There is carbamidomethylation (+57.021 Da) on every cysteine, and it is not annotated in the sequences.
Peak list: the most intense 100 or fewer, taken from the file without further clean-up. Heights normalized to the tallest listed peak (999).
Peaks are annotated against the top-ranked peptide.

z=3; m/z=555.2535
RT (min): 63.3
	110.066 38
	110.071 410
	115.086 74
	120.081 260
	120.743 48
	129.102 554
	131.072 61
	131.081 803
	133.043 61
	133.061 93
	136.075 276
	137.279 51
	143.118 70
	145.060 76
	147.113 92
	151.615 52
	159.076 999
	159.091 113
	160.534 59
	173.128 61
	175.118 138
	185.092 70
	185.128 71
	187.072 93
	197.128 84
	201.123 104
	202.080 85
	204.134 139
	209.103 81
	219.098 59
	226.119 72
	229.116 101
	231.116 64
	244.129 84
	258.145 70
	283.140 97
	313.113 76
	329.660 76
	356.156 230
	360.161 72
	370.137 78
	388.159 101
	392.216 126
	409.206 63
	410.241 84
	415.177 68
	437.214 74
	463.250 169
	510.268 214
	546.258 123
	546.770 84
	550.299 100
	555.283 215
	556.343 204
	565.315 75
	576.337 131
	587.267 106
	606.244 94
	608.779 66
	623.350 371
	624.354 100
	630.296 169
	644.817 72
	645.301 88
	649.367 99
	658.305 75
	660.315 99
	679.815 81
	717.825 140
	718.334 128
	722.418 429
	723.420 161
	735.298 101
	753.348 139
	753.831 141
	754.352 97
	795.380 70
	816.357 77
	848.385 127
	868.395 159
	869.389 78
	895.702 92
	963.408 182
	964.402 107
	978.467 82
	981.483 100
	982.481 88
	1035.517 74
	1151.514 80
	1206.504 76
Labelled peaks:
219.098: y2
356.156: y3
606.244: y5
735.298: y6
848.385: y7
963.408: y8
546.258: y9++
1206.504: y10
660.315: y11++
717.825: y12++
753.348: y13++
159.076: b2
131.081: a2
110.071: H immonium
136.075: Y immonium
Peptide: SAADLDKDLESYHAE
Probability correct: 0.99
Modified residues: none
Molecular formula: C70H106N18O29
Theoretical neutral mass: 1662.7373 Da
Share of listed intensity explained: 32%
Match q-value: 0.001
Precursor neutral mass: 1662.739 Da

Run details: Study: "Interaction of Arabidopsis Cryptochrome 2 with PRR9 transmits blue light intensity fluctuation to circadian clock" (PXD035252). Species: Arabidopsis thaliana. Sample details: genotype: PRR9:PRR9-GFP transgenic; material: seedlings; treatment: blue light 40 µmol m-2 s-1; time: 5 h blue light from ZT0 (ZT5); medium: MS medium with 3% sucrose; extract: GFP-Trap immunoprecipitation of PRR9-GFP, on-bead trypsin digest. Protease: trypsin. Instrument: Orbitrap Fusion Lumos; fragmentation: HCD.